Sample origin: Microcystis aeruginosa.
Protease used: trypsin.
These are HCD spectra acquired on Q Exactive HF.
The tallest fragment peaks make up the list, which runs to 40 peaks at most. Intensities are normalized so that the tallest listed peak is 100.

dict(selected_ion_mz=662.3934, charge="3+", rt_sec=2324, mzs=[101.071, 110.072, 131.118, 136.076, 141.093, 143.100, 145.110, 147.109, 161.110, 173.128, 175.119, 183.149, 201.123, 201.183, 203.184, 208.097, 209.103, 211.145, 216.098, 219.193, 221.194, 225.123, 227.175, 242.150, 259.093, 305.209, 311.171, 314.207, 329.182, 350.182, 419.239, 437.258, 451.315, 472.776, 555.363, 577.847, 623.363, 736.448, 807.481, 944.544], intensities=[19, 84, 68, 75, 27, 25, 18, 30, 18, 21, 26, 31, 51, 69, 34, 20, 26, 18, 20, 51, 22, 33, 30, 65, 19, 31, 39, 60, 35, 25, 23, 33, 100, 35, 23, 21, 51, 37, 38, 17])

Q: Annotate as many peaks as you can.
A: immonium Q (101.071) | immonium H (110.072) | immonium Y (136.076) | internal-SL-CO (173.128) | internal-PL-CO (183.149) | internal-SL (201.123) | internal-HA (209.103) | internal-PL (211.145) | internal-QS (216.098) | b2-NH3 (225.123) | internal-LL (227.175) | b2 (242.150) | whole tag (305.209) | b3-H2O (311.171) | internal-SLL (314.207) | b3 (329.182) | internal-PLHA (419.239) | y1 (451.315) | y6++ (472.776) | y8++ (577.847) | y3 (623.363) | y4 (736.448) | y5 (807.481) | y6 (944.544)

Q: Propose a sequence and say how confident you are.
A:
1. IQSLLLYPLHAIGDK(itraq8) (0.99)